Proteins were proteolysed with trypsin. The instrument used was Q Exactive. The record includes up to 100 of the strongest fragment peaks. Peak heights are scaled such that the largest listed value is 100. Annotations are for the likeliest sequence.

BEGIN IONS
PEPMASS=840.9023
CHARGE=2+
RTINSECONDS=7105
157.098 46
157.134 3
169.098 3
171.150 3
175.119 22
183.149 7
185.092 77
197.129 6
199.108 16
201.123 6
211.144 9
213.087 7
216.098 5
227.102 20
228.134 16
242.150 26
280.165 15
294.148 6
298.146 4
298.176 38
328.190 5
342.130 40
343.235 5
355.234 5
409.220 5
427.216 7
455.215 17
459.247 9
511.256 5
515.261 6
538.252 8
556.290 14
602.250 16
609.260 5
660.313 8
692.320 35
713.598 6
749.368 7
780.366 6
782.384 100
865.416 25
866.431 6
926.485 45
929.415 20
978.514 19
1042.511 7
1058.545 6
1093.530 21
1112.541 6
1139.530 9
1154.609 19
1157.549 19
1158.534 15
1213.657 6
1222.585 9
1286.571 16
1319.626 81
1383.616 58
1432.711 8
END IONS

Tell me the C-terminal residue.
Arginine, symbol R.

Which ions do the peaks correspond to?
782.384 y6
1319.626 y11-CH4SO
185.092 b2
1383.616 y11
157.098 a2
342.130 internal-PED
298.176 b3
692.320 y11 2+
865.416 y7-CH4SO
175.119 y1
1093.530 y9-CH4SO
227.102 internal-PE
929.415 y7
455.215 internal-LPED
1286.571 y10
199.108 internal-PE-CO
602.250 internal-PEDLM[+15.9949]
280.165 b3-H2O
556.290 y4
211.144 internal-PL
1139.530 y9-H2O
1432.711 y12-CH4SO
1042.511 y8
183.149 internal-PL-CO
409.220 y3

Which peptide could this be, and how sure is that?
SPLPEDLM[+15.9949]PEFSFR
Match confidence: 0.99

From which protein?
Chitin-binding type-1 domain-containing protein (THAPS_12594, B5YLV4, Thalassiosira pseudonana), residues 727 to 740.

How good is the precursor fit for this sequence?
The calculated m/z is 840.9005, so the error is +2.1 ppm.